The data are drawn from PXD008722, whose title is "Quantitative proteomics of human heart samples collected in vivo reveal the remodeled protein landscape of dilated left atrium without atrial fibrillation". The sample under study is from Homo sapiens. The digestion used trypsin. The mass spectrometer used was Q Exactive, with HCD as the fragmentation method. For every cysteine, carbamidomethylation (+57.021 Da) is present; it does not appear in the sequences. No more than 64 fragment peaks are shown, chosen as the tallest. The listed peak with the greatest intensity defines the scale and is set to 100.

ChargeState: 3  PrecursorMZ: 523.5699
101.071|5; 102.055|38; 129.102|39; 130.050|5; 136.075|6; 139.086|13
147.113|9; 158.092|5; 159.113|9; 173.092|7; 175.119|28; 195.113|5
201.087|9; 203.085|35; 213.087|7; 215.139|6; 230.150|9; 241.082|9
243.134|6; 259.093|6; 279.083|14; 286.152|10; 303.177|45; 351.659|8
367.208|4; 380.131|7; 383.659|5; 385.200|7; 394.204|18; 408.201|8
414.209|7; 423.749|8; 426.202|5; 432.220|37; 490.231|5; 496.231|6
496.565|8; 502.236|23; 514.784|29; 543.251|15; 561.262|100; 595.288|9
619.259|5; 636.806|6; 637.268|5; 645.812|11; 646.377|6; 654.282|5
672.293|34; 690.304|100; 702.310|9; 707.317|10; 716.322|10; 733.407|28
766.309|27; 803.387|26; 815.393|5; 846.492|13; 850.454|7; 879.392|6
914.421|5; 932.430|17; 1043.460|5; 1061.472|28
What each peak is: y5 at 690.304; y4 at 561.262; y2 at 303.177; Imm-E at 102.055; y3 at 432.220; y5-H2O at 672.293; y8 at 1061.472; y1 at 175.119; b6 at 766.309; y6 at 803.387; precursor-CH4SO(3+) at 502.236; y7 at 932.430; y4-H2O at 543.251; b2 at 279.083; y10(2+) at 645.812; y2-NH3 at 286.152; y9(2+) at 595.288; internal-TK at 230.150; internal-EE-H2O at 241.082; b6-CH4SO at 702.310; y3-H2O at 414.209; b3 at 380.131; b7 at 879.392; internal-EE at 259.093; internal-EL at 243.134; internal-EL-CO at 215.139; y10-H2O(2+) at 636.806; b7-CH4SO at 815.393; y8-H2O at 1043.460; internal-MTKE at 490.231; y7-H2O at 914.421; b6(2+) at 383.659; b5-H2O at 619.259; b5 at 637.268; Imm-Q at 101.071; y1-NH3 at 158.092
Candidate sequences:
1. M[+15.9949]MTKEELEEEQR (prob. 0.70)
2. MM[+15.9949]TKEELEEEQR (prob. 0.25)
Same sequence; the site is what is uncertain.
Protein match: Matrix-remodeling-associated protein 7 (MXRA7, P84157); Organism: Homo sapiens; Neutral mass: 1567.688 Da